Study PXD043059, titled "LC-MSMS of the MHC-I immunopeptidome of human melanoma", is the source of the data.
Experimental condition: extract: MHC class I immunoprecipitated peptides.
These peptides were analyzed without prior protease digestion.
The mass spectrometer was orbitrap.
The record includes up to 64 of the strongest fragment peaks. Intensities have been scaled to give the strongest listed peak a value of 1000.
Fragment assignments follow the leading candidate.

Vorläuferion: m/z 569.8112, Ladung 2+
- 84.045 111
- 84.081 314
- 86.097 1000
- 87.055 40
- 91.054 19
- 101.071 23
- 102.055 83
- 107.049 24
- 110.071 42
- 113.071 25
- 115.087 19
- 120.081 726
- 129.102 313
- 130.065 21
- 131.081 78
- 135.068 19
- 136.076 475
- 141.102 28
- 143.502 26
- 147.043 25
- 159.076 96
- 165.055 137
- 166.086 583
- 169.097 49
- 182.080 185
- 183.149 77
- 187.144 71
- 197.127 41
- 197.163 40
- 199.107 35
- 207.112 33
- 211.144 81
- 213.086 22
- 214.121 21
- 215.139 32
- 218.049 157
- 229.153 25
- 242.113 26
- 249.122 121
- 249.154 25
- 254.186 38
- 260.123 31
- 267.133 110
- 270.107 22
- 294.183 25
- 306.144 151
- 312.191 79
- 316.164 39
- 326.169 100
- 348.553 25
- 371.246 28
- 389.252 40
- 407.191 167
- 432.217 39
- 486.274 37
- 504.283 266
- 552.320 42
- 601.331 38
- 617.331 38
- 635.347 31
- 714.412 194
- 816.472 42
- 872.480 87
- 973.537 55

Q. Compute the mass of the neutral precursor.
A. Multiplying (m/z − 1.00728) by 2 gives a neutral mass of 1137.608 Da.

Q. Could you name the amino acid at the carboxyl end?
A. That is phenylalanine (F).

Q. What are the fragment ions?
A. {"y1": 166.086, "y2": 267.133, "y6": 635.347, "b3": 389.252, "b4": 504.283, "b5": 601.331, "b6": 714.412, "b8": 872.480, "b9": 973.537, "y2-H2O": 249.122, "y3-H2O": 306.144, "y4-H2O": 407.191, "y6-H2O": 617.331, "b3-H2O": 371.246, "b4-H2O": 486.274, "TG-CO internal": 131.081, "TG internal": 159.076, "PI-CO internal": 183.149, "IT-CO internal": 187.144, "IT-H2O internal": 197.127, "PI internal": 211.144, "DP internal": 213.086, "IT internal": 215.139, "TGT-H2O internal": 242.113, "TGT internal": 260.123, "PIT-H2O internal": 294.183, "PIT internal": 312.191, "LDP internal": 326.169, "immonium K-NH3": 84.081, "immonium L/I": 86.097, "immonium F": 120.081}

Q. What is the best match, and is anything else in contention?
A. KFLDPITGTF 99%

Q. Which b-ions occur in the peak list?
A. b3, b4, b5, b6, b8 and b9.

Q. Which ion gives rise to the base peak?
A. m/z 86.097 corresponds to immonium L/I, i.e. the immonium ion of leucine or isoleucine.

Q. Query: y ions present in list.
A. y1, y2 and y6.